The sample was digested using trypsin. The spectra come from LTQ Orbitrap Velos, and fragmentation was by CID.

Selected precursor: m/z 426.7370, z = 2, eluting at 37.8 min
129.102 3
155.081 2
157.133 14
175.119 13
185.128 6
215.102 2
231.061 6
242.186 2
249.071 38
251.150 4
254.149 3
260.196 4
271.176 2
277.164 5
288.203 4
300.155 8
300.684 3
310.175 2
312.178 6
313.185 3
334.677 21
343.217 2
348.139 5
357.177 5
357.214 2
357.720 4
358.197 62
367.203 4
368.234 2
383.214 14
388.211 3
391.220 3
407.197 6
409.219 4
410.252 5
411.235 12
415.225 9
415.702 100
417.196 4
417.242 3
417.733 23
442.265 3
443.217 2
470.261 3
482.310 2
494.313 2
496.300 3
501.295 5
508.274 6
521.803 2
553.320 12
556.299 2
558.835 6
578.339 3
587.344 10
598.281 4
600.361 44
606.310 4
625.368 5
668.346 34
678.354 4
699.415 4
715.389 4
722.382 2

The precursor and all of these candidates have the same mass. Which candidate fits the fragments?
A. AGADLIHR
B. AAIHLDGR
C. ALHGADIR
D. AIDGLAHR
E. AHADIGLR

Choice D, AIDGLAHR. Matched b and y fragment ions: 4 for A, 3 for B, 7 for C, 14 for D and 4 for E.

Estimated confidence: very high
Matched peaks: 175.119 [y1 +R]; 312.178 [y2 +H]; 383.214 [y3 +A]; 496.300 [y4 +L]; 553.320 [y5 +G]; 277.164 [y5^2+]; 668.346 [y6 +D]; 334.677 [y6^2+]; 391.220 [y7^2+ +I]; 185.128 [b2 +AI]; 300.155 [b3 +D]; 357.177 [b4 +G]; 470.261 [b5 +L]; 678.354 [b7 +AH]; 157.133 [a2]; 442.265 [a5]; 417.733 [p-18^2+]